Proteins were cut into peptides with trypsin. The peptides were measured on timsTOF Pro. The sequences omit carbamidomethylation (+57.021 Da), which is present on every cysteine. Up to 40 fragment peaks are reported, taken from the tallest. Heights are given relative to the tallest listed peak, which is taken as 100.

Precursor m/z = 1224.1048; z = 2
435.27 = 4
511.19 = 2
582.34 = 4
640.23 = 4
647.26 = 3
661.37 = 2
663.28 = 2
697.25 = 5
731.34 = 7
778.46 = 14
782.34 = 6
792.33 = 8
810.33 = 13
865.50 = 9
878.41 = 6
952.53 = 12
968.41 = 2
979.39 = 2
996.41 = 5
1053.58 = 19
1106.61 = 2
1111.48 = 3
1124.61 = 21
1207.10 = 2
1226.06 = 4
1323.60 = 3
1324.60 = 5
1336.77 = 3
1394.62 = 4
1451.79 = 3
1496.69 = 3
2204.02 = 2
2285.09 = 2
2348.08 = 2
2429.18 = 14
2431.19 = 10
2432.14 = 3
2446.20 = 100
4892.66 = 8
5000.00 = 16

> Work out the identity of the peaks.
435.27	y3+ +FIR
582.34	y4+ +F
778.46	y6+ +PV
865.50	y7+ +S
952.53	y8+ +S
1053.58	y9+ +T
1124.61	y10+ +A
1336.77	y12+ +LV
1451.79	y13+ +D
511.19	b4+
640.23	b5+ +E
697.25	b6+ +G
810.33	b7+ +I
996.41	b8+ +W
1323.60	b11+ +DLV
1394.62	b12+ +A
1106.61	y10-H2O+
792.33	b7-H2O+
782.34	a7+
968.41	a8+
1324.60	b11+ 13C

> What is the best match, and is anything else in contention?
MYTDEGIWDLVATSSPVFFIR
Conf.: 0.99
Alternative assignments: n/a

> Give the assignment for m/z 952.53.
m/z 952.53 = y8+; the last 8 residues (SSPVFFIR), charge 1+.